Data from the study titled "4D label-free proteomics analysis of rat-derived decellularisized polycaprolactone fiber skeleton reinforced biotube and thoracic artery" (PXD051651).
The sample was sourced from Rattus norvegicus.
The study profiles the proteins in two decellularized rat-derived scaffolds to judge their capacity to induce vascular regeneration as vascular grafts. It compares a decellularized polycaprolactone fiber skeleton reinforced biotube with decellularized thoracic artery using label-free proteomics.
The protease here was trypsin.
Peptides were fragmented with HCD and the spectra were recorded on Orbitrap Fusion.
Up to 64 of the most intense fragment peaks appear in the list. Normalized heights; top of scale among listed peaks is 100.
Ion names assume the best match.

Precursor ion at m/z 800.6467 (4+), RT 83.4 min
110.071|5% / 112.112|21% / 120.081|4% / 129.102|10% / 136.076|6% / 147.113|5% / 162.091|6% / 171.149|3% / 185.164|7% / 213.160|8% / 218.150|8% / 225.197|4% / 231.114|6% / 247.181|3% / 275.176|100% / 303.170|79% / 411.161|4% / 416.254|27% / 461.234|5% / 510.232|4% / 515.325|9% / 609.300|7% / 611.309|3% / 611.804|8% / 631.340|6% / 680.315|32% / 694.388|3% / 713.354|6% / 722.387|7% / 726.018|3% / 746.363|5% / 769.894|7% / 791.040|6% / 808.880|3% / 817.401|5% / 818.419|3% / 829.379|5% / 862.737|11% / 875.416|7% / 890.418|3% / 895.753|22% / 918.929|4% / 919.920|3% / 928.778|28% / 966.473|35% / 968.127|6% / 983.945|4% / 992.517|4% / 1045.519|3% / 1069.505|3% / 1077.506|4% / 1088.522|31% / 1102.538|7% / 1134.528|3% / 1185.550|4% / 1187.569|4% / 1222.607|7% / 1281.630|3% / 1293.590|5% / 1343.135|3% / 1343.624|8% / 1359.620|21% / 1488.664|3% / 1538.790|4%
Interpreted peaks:
y1+ +K	147.113
y2+ +A	218.150
y4+ +NE	461.234
y6+ +AV	631.340
y7+ +D	746.363
y8+ +E	875.416
y10+ +GL	1045.519
y11+ +G	1102.538
y13+ +PC[Carbamidomethyl]	1359.620
y13++	680.315
y14+ +E	1488.664
y15++ +K	808.880
y16++ +Y	890.418
y17++ +G	918.929
y20++ +PLE	1088.522
y20+++	726.018
y22++ +GH	1185.550
y24++ +TD	1293.590
y24+++	862.737
y25++ +V	1343.135
y25+++	895.753
y26+++ +V	928.778
y27+++ +I	966.473
b2+ +[Delta:H(2)C(2)]-YL	303.170
b3+ +I	416.254
b4+ +V	515.325
y1-H2O+	129.102
b19-NH3++	1069.505
a1+	162.091
a2+	275.176
int(IV-CO)	185.164
int(IV)	213.160
int(TDGH)	411.161
imm. H	110.071
imm. Y	136.076
Best candidate: [Delta:H(2)C(2)]-YLIVVTDGHPLEGYKEPC[Carbamidomethyl]GGLEDAVNEAK (strong)
Modified residues: an acetaldehyde adduct on the N-terminus and carbamidomethylation on C18
Mass error: +1.1 ppm
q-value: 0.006
Protein: Collagen alpha-1(VI) chain (Col6a1, D3ZUL3)
Position in protein: 160-188
Precursor neutral mass: 3198.558 Da